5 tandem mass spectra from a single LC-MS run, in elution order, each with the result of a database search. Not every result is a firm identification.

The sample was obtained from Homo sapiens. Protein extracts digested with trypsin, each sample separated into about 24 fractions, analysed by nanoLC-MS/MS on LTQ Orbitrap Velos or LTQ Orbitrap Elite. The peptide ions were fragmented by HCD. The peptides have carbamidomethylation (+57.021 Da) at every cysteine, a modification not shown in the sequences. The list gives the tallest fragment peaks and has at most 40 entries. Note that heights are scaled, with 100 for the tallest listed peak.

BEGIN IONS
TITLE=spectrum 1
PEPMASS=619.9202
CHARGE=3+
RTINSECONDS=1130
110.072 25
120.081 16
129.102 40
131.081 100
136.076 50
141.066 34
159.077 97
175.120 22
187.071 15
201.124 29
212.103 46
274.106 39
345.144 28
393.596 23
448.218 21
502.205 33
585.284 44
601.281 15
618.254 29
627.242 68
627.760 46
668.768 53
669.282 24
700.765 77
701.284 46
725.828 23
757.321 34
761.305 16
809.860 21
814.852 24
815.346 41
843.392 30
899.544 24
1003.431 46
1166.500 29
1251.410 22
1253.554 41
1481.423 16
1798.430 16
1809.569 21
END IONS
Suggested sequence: ASADLM[Oxidation]SYCEEHARSD [90%]
Elemental formula: C73H112N22O31S2; Neutral mass: 1856.739 Da
Ions assigned:
110.072  H immonium
131.081  a2
136.076  Y immonium
141.066  b2-H2O
159.077  b2
187.071  internal AD
212.103  b3-H2O
274.106  internal SAD
345.144  b4
448.218  y4
502.205  y8 2+
585.284  y5
618.254  y10-H2O 2+
627.242  y10 2+
668.768  y11-CH4SO 2+
700.765  y11 2+
757.321  y12 2+

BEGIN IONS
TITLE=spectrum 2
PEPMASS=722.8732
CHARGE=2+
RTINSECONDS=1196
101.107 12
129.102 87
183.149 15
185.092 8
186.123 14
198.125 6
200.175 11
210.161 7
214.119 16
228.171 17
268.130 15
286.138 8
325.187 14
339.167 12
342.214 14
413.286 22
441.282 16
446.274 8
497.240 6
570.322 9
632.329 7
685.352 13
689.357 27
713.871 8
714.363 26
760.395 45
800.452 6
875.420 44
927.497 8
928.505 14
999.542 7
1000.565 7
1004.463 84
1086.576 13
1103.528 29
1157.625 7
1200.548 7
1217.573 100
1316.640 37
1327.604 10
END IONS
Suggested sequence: KVNVEDAGGETLGR [99%]
Elemental formula: C59H101N19O23; Neutral mass: 1443.732 Da
Ions assigned:
101.107  a1
186.123  internal VN-CO
200.175  a2
210.161  b2-H2O
214.119  internal VN
228.171  b2
325.187  b3-NH3
342.214  b3
413.286  a4
441.282  b4
446.274  y4
570.322  b5
632.329  y6
685.352  b6
689.357  y7
713.871  precursor-H2O 2+
714.363  precursor-NH3 2+
760.395  y8
875.420  y9
1004.463  y10
1103.528  y11
1200.548  y12-NH3
1217.573  y12
1316.640  y13

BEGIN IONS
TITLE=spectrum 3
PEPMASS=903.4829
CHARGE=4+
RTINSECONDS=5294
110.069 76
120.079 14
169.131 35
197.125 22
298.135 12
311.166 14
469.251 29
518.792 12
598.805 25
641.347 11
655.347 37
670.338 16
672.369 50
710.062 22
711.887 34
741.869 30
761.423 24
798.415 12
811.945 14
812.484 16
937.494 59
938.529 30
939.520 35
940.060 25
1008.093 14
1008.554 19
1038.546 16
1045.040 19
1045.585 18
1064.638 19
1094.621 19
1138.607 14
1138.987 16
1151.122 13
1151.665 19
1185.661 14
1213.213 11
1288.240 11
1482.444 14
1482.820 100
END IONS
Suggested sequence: PVNFKLLSHCLLVTLAAHLPAEFTPAVHASLDK picked at isotope +1 [90%]
Elemental formula: C167H265N43O44S; Neutral mass: 3609.902 Da (M+1 peak)
Ions assigned:
110.069  H immonium
120.079  F immonium
169.131  a2
197.125  b2
298.135  internal PAE
311.166  b3
469.251  y9 2+
518.792  b9 2+
598.805  b10 2+
655.347  b11 2+
670.338  y6
672.369  b18 3+
710.062  b19 3+
711.887  b12 2+
741.869  y14 2+
761.423  b13 2+
798.415  y15 2+
811.945  b14 2+
812.484  b7
937.494  y9
939.520  b17 2+
1038.546  y10
1045.040  y20 2+
1138.607  y31 3+
1151.122  y22 2+

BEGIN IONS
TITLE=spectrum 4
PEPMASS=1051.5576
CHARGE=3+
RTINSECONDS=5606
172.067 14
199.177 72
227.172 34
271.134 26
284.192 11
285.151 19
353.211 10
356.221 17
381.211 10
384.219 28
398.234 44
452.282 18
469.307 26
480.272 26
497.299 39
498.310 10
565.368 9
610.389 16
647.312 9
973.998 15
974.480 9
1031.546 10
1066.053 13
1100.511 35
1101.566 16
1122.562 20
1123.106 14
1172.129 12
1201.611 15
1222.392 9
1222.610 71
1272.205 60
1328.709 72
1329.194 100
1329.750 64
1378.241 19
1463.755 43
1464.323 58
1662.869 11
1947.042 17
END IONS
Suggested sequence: [Carbamyl]-PSVAVLVTLVNIPCWCVAFLLFIVFMT [45%]
Neutral mass: 3151.651 Da
Ions assigned: no ion series assigned

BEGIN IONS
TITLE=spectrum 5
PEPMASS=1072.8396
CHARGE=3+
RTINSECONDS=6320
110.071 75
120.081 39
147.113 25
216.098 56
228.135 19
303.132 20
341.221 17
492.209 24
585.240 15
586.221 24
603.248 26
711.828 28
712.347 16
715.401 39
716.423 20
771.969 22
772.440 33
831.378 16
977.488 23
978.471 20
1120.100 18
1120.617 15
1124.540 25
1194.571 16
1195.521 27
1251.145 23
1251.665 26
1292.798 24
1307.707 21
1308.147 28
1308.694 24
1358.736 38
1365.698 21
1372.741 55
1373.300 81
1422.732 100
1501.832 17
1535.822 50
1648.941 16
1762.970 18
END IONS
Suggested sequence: TNSDGQLDFSEFLNLIGGLAM[Oxidation]ACHDSFLK [60%]
Neutral mass: 3215.497 Da
Ions assigned:
110.071  H immonium
120.081  F immonium
147.113  y1
216.098  b2
228.135  internal IGG
303.132  b3
341.221  internal LNL
586.221  b6-NH3
603.248  b6
711.828  y13 2+
1195.521  y10